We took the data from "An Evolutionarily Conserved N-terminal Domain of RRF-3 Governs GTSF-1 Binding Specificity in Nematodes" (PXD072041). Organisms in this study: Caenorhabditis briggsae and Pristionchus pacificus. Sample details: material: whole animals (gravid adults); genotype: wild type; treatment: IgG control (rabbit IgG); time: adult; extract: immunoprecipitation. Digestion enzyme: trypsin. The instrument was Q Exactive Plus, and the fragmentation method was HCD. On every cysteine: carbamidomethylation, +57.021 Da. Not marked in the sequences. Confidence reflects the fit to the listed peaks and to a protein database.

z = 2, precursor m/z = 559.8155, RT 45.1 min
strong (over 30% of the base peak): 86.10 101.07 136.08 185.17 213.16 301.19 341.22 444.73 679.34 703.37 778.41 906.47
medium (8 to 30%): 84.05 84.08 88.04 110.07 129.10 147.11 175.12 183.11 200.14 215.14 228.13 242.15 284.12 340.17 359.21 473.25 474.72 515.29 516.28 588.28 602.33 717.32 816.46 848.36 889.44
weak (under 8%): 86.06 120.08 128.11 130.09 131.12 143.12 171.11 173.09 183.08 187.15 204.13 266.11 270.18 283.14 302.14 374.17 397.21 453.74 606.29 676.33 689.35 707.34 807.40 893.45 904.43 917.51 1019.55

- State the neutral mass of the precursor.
  With 1.00728 as the proton mass, (m/z − 1.00728) × 2 = 1117.616 Da.

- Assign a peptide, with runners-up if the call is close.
  VLQVYSQPGK
How sure: confident, 99%
Competing matches: none

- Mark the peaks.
  y1 147.11
y2 204.13
y3 301.19
y5 516.28
y6 679.34
y6^2+ 340.17
y7 778.41
y8 906.47
y8^2+ 453.74
y9 1019.55
b2 213.16
b3 341.22
y1-H2O 129.10
y1-NH3 130.09
y8-NH3 889.44
y8-H2O^2+ 444.73
a2 185.17
QV-CO internal 200.14
QV internal 228.13
LQ internal 242.15
Imm-Q-NH3 84.05
Imm-K-NH3 84.08
Imm-L/I 86.10
Imm-Q 101.07
Imm-Y 136.08
Probably co-isolated: LGVMEDPSNR (2+, m/z 559.27): b2 171.11, y1 175.12, b3 270.18, y4 473.25, y5 588.28, y6 717.32, y7 848.36